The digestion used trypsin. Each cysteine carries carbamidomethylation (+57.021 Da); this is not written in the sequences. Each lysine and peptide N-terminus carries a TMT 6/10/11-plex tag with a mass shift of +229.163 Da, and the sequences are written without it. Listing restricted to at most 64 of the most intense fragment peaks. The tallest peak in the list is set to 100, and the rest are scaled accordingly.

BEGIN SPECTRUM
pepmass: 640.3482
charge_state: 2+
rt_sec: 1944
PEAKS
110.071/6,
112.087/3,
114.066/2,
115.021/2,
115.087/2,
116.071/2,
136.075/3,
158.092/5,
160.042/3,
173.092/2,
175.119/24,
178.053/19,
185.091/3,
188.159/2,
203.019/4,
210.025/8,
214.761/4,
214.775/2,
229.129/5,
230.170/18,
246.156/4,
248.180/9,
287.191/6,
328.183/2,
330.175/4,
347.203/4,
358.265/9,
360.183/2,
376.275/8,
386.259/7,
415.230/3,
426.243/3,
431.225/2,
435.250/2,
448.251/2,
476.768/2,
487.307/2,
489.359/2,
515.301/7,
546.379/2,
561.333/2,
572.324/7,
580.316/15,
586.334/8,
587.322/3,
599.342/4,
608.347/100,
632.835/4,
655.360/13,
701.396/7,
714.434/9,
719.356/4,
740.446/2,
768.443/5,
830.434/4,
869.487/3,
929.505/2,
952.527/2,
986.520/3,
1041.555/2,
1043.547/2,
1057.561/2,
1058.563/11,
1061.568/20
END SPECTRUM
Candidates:
1. GVEGM(+15.99)ITTAR (prob. 0.99)
Mods: oxidation on M5
Monoisotopic mass: 1278.6805 Da
Precursor mass error: +1.1 ppm
Backbone bonds with an ion: 9 of 9
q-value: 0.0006
Precursor neutral mass: 1278.682 Da
Residues the ladder does not order: none
Assigned peaks: 112.09 is imm. R-17 | 158.09 is y1-17 | 175.12 is y1 | 229.13 is y2-17 | 230.17 is tag ion | 246.16 is y2 | 287.19 is b1 | 330.18 is y3-17 | 347.20 is y3 | 358.27 is a2 | 386.26 is b2 | 431.23 is y4-17 | 448.25 is y4 | 487.31 is a3 | 515.30 is b3 | 561.33 is y5 | 572.32 is b4 | 608.35 is parent-64^2+ | 655.36 is b5-64 | 701.40 is y7-64 | 719.36 is b5 | 768.44 is b6-64 | 830.43 is y8-64 | 869.49 is b7-64 | 929.51 is y9-64